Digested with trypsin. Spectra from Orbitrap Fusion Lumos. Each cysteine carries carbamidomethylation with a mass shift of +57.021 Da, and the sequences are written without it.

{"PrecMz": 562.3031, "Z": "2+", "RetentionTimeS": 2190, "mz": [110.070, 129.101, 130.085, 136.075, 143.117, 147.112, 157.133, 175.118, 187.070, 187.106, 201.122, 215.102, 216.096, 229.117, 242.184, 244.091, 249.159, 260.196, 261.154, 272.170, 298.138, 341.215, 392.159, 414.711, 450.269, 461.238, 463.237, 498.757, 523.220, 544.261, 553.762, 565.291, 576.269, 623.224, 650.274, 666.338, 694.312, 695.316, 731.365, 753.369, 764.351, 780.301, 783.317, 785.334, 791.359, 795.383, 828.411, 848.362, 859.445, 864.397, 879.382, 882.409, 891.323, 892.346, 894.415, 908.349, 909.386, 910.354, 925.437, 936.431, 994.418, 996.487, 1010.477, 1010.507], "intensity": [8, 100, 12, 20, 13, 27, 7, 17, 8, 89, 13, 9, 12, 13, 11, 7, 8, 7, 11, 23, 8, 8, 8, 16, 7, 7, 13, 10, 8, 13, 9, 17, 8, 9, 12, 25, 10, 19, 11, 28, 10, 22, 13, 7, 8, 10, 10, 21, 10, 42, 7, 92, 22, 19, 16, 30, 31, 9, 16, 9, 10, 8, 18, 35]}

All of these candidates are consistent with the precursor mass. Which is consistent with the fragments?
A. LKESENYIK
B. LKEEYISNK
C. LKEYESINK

Final answer: A, LKESENYIK. Matched b and y ions stand at 8 for A, 6 for B and 6 for C.

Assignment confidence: very high, 99%
Identified fragments: y1-H2O+ at 129.10 | y1-NH3+ at 130.09 | imm Y at 136.08 | y1+ at 147.11 | b2+ at 242.18 | y2+ at 260.20 | y5+ at 666.34 | y6+ at 753.37 | b7+ at 864.40 | y7+ at 882.41 | y8+ at 1010.51